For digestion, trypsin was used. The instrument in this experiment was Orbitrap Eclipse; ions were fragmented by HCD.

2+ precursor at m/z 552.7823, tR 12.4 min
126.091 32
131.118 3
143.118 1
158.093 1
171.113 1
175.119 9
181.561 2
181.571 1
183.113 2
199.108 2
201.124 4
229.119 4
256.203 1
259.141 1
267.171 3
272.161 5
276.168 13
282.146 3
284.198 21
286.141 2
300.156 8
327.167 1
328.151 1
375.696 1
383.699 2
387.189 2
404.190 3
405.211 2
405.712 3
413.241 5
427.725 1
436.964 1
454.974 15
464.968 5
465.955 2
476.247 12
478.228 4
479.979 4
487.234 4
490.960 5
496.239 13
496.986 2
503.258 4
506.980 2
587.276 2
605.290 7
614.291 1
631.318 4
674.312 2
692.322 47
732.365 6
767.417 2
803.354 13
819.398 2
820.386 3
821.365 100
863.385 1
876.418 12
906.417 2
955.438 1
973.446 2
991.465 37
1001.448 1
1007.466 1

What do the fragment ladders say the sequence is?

The neutral mass of the precursor (m/z 552.7823, 2+) is 1103.550 Da.

y fragments, read from the C-terminus, starting with one water and one proton (19.018):
y1 175.119: +156.101 = R
y2 276.168: +101.049 = T
y3 405.211: +129.043 = E
y4 476.247: +71.036 = A
y5 605.290: +129.043 = E
y6 692.322: +87.032 = S
y7 821.365: +129.043 = E
y ion 991.465: +170.100 = a gap (could be A + V, or G + L/I, in either order)
Whole peptide (MH+) minus the last y ion: 113.09 = L/I

We read the b series from the N-terminus, starting from a proton (1.007):
b ion 284.198: +283.191 = an unread stretch
b ion 413.241: +129.043 = E

So far the sequence reads L[170.100 Da]ESEAETR, with masses in place of the unread parts. L = Leu or Ile.

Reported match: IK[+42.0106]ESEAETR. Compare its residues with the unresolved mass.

170.100 Da is K[+42.0106], whose residues add up to 170.106.
Its calculated mass is 1103.546 Da, and the precursor gives 1103.550.

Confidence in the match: 99%
Fragment annotation: immonium K(ac)-NH3 = 126.091 | immonium K(ac) = 143.118 | y1-NH3 = 158.093 | y1 = 175.119 | a2 = 256.203 | y2-NH3 = 259.141 | b2-NH3 = 267.171 | int. K[+42.0106]E-CO = 272.161 | y2 = 276.168 | int. K[+42.0106]E-H2O = 282.146 | b2 = 284.198 | int. K[+42.0106]E = 300.156 | int. K[+42.0106]ES = 387.189 | y3 = 405.211 | b3 = 413.241 | y4 = 476.247 | y8-H2O²⁺ = 487.234 | y8²⁺ = 496.239 | y5-H2O = 587.276 | y5 = 605.290 | y6-H2O = 674.312 | y6 = 692.322 | y7-H2O = 803.354 | y7 = 821.365 | y8 = 991.465
Further peaks fit a co-eluting peptide: IDGSVNNETR/2 at m/z 552.77, with b2 = 229.119 | b3 = 286.141 | y6 = 732.365 | y7 = 819.398 | y8 = 876.418